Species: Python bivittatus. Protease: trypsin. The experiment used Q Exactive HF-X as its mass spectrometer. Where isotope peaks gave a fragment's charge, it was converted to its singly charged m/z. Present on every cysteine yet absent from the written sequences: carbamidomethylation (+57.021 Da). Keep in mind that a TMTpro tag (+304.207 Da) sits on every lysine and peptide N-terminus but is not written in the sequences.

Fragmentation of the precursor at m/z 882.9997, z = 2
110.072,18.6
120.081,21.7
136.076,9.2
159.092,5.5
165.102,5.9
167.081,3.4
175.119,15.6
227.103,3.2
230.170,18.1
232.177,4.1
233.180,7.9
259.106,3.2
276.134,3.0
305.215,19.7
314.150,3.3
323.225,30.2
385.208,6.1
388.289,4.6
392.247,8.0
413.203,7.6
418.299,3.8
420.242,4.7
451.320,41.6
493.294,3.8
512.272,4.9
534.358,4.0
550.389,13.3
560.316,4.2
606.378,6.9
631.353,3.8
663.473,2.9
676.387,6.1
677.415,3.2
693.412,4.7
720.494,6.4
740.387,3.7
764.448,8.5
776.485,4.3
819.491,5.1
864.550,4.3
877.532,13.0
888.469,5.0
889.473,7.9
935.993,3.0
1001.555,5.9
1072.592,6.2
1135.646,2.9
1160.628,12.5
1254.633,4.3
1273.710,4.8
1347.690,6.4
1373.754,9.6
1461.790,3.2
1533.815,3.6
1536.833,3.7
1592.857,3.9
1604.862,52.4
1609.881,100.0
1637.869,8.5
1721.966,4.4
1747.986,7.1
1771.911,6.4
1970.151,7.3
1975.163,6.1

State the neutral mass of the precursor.
Taking the proton mass 1.00728 off the m/z and then multiplying by 2 gives 1763.985 Da.

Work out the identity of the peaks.
175.119 is y1 +R; 560.316 is y6; 631.353 is y7 +A; 888.469 is y9 +WA; 1001.555 is y10 +I; 1072.592 is y11 +A; 1373.754 is y14 +TLS; 392.247 is b1 +S; 493.294 is b2 +T; 606.378 is b3 +L; 693.412 is b4 +S; 764.448 is b5 +A; 877.532 is b6 +I; 159.092 is imm W; 305.215 is tag ion

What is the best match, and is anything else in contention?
{"STLSAIWAAGGVATR": 0.99}

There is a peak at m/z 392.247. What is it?
Peak at m/z 392.247, assigned b1: the first residue (S), charge 1+.

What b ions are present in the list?
b1, b2, b3, b4, b5 and b6.

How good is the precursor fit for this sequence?
By calculation the m/z is 883.0000, which means an error of -0.4 ppm.

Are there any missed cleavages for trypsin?
No, none.